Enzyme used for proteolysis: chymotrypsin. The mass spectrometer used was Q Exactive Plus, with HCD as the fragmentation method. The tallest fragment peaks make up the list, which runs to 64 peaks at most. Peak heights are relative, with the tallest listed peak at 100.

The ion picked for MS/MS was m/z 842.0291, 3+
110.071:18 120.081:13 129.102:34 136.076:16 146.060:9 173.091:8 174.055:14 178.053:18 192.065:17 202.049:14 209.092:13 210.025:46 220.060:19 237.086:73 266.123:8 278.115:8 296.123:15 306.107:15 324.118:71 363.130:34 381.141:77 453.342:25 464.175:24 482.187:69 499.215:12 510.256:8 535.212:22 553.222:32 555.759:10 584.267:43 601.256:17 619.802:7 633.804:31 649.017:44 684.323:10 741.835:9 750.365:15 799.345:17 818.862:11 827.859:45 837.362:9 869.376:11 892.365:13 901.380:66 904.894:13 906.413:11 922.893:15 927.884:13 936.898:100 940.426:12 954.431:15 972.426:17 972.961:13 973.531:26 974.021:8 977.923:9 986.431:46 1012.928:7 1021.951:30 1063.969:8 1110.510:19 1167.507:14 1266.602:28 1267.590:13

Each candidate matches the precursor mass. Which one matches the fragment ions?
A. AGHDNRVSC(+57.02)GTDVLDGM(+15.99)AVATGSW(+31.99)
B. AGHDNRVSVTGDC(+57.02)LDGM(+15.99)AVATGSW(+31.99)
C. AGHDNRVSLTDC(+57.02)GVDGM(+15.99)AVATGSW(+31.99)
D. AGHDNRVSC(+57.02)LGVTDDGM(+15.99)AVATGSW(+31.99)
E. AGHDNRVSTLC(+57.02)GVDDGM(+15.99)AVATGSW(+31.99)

The answer is D, AGHDNRVSC(+57.02)LGVTDDGM(+15.99)AVATGSW(+31.99).

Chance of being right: 0.90
Assigned peaks: 936.90 b(18)^2, 381.14 y(3), 237.09 y(1), 324.12 y(2), 482.19 y(4), 901.38 b(17)^2, 986.43 b(19)^2, 827.86 b(16)^2, 584.27 b(11)^2, 363.13 y(3)-18, 553.22 y(5), 633.80 b(12)^2, 1021.95 b(20)^2, 1266.60 b(12), 464.18 y(4)-18, 535.21 y(5)-18, 1110.51 b(10), 110.07 H immonium, 799.35 b(15)^2, 750.37 b(7), 306.11 y(2)-18, 927.88 b(18)-18^2, 499.22 b(9)^2, 818.86 b(16)-18^2, 684.32 b(13)^2, 555.76 b(10)^2, 741.84 b(14)^2, 977.92 b(19)-17^2, 1063.97 b(21)-17^2, 173.09 AT internal, 266.12 b(3)